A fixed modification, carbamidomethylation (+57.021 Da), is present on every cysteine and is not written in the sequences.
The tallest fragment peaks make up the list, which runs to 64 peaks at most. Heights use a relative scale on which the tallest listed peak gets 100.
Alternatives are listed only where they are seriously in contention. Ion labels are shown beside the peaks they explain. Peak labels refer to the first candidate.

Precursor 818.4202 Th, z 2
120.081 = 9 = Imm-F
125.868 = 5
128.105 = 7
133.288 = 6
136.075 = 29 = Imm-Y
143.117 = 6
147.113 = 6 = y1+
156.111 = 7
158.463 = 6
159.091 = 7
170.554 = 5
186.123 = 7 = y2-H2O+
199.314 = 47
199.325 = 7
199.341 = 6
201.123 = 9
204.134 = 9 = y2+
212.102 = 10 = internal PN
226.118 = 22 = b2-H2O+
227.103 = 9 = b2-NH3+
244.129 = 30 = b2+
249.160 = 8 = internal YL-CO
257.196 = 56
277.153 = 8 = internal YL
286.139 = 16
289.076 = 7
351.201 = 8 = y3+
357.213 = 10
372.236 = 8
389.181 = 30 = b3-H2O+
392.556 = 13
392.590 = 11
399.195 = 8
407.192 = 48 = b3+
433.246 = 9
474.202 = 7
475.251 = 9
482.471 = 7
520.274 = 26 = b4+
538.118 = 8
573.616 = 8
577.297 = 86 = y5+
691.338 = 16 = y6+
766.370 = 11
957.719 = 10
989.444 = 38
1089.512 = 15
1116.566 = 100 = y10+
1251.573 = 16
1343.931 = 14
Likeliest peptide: DKYLPNTLNPEFGK, 99%
Chemical formula: C75H114N18O23
Precursor mass error: -2.8 ppm
Explained intensity: 53%
Backbone bonds with an ion: 8 of 13
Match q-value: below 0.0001

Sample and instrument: The sample material stems from Schistosoma mansoni. Experimental condition: material: esophageal fragment of adult worm; time: adult, 45 days after mouse infection. The protease here was trypsin. Spectra from Q Exactive HF.